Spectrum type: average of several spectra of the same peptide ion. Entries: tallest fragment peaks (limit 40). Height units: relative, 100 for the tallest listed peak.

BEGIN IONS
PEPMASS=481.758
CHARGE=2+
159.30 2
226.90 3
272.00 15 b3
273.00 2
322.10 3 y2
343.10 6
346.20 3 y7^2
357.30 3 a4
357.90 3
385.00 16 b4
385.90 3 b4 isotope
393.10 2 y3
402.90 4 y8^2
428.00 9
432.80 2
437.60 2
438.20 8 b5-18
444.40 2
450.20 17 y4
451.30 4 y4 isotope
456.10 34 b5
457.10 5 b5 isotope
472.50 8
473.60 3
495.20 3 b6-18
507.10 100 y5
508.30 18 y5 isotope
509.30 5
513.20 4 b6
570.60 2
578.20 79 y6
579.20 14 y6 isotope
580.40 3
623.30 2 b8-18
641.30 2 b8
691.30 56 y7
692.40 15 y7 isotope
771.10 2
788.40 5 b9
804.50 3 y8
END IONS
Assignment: TGIIAGGAM(+15.99)R (confidence 99%)
Modified residues: oxidation on M9; Monoisotopic mass: 961.5015 Da; From protein: Small ribosomal subunit protein uS5 (rpsE, P0A7W1); Location: 103-112; Organism: Escherichia coli; Residues whose order the peaks leave open: T1-G2

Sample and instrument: The sample comes from Escherichia coli. Acquired with CID fragmentation. Fragment masses are of low resolution, good to about 0.5 m/z.